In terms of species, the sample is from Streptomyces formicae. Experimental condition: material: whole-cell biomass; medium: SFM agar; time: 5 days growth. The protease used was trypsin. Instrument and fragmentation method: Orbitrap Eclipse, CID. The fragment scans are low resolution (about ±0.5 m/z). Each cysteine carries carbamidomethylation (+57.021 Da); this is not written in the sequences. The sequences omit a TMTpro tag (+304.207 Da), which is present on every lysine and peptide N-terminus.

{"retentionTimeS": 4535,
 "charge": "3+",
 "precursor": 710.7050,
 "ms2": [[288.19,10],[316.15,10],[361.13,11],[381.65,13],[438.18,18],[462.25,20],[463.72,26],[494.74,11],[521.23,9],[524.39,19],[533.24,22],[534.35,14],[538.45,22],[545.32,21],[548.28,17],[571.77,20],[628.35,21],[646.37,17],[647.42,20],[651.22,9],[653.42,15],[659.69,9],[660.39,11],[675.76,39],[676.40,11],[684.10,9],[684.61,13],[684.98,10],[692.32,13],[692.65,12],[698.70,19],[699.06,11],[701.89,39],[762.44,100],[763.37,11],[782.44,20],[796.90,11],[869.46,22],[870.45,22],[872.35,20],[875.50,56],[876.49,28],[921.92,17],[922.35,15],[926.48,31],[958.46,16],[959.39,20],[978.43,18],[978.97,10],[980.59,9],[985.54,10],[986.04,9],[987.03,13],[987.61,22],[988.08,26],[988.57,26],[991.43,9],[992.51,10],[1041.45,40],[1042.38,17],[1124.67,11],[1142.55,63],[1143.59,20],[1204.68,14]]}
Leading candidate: GDAVDLLTDGSEEHVLR, very strong
Modified residues: only the fixed ones
Theoretical neutral mass: 2129.0925 Da
Matched intensity: 55%
Bonds covered: 14 of 16
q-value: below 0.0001
Source protein: Hydroxymethylpyrimidine phosphate kinase ThiD (KY5_5742, A0A291QG37)
Position in protein: 181-197
Stretches of unproven order: G1-A3
Assignments: 288.19: y2, 463.72: y8^2+, 521.23: y9^2+, 524.39: y4, 545.32: b8^2+, 548.28: b3, 571.77: y10^2+, 628.35: y11^2+, 647.42: b4, 653.42: y5, 684.98: y12^2+, 762.44: b5, 763.37: b5 isotope, 782.44: y6, 869.46: y7, 872.35: b14^2+, 875.50: b6, 876.49: b6 isotope, 921.92: b15^2+, 926.48: y8, 978.43: b16^2+, 988.57: b7, 1041.45: y9, 1042.38: y9 isotope, 1142.55: y10, 1143.59: y10 isotope, 1204.68: b9